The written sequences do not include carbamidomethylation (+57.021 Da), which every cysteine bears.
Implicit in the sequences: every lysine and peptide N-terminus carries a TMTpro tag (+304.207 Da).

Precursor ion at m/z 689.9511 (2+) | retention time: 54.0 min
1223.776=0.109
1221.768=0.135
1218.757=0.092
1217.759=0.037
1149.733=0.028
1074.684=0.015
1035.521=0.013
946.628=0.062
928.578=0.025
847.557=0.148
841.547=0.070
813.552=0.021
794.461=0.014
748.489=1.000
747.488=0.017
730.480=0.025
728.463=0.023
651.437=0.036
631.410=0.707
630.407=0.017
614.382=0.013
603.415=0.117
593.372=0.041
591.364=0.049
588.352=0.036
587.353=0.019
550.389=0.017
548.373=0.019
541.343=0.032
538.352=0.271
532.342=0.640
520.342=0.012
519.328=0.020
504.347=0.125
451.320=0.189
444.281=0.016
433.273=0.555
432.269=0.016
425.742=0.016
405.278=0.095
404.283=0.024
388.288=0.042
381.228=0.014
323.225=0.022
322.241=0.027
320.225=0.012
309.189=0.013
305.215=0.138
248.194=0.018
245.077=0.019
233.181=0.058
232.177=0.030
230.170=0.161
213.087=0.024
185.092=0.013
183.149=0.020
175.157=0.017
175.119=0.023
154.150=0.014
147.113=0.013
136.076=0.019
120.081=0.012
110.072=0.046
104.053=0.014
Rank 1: QVVPISK
Posterior probability: 99%
Also possible: -
Mods: only the fixed ones
Elemental formula: C51[13C]14H113N11[15N]4O16
Monoisotopic mass: 1377.8841 Da
Cleavages seen: 6 of 6
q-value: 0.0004
From protein: Ribosomal RNA processing protein 36 homolog (RRP36, Q96EU6)
Organism: Homo sapiens
Annotation: y1 = 451.320 | y2 = 538.352 | y3 = 651.437 | y4 = 748.489 | y5 = 847.557 | y6 = 946.628 | b1 = 433.273 | b2 = 532.342 | b3 = 631.410 | b4 = 728.463 | b5 = 841.547 | b6 = 928.578 | y2-H2O = 520.342 | y4-H2O = 730.480 | b3-NH3 = 614.382 | a1 = 405.278 | a2 = 504.347 | a3 = 603.415 | a5 = 813.552 | whole tag = 305.215

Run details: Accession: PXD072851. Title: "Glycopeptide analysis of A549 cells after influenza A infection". The sample: organism: Homo sapiens; influenza A virus; strain: A549; material: cells; fraction: F14. The protein sample was treated with trypsin for digestion. The fragments were produced by HCD.